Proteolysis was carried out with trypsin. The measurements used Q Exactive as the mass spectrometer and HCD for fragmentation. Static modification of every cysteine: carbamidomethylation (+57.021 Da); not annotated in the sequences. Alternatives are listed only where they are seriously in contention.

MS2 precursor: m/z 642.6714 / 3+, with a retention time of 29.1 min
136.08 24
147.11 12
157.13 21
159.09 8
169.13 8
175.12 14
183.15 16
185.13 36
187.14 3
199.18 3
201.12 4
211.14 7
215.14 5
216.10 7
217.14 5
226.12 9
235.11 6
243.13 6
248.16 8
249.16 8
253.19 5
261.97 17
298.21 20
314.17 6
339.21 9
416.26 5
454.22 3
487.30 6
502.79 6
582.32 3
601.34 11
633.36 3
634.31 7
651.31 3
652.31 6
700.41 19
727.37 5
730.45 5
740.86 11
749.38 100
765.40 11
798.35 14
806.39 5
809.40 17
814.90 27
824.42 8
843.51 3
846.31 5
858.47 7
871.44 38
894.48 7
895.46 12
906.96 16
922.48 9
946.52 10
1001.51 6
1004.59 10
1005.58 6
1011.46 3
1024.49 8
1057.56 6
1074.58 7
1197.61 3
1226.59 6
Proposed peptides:
- LALMPQRDWDVNAAAVR - 99%
PTMs: none
Formula: C84H136N26O24S
Calculated mass: 1924.9942 Da
Share of listed intensity explained: 53%
Cleavages seen: 10 of 16
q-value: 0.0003
Precursor neutral mass: 1924.992 Da
Peak identities:
- a2, 157.13
- immonium W, 159.09
- y1, 175.12
- b2, 185.13
- internal PQ, 226.12
- b3, 298.21
- y4, 416.26
- y5, 487.30
- y6, 601.34
- y7, 700.41
- y13-NH3^2, 740.86
- y13^2, 749.38
- internal PQRDWD, 798.35
- y14-NH3^2, 806.39
- y14^2, 814.90
- y15^2, 871.44
- y16^2, 906.96
- y9, 1001.51
- b10, 1226.59